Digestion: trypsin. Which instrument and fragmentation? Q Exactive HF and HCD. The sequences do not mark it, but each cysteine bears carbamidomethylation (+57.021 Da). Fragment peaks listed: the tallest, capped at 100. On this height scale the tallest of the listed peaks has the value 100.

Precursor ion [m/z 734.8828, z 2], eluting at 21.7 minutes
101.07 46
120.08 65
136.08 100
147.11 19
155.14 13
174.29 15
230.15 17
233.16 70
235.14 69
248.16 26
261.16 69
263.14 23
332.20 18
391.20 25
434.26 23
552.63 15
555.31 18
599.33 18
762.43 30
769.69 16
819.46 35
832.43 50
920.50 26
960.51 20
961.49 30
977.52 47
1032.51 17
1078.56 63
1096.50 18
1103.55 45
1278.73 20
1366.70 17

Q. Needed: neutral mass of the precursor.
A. 1467.751 Da, where the mass equals 2 times (m/z − 1.00728).

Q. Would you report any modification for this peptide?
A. No, there is none to report.

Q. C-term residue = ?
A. Lysine [K].

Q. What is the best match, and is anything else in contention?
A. VYQTGTGGASLSVTK - 0.99

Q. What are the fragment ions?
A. 147.11 y1 +K, 248.16 y2 +T, 434.26 y4 +SV, 762.43 y8, 819.46 y9 +G, 920.50 y10 +T, 977.52 y11 +G, 1078.56 y12 +T, 263.14 b2 +VY, 391.20 b3 +Q, 230.15 y2-H2O, 960.51 y11-NH3, 235.14 a2, 101.07 imm(Q), 136.08 imm(Y)

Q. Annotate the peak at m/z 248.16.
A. m/z 248.16: y2, the last 2 residues (TK), charge 1+.

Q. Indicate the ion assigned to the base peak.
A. m/z 136.08: imm(Y), the immonium ion of tyrosine.

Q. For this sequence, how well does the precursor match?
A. The theoretical m/z is 734.8857, which gives an error of -4.0 ppm.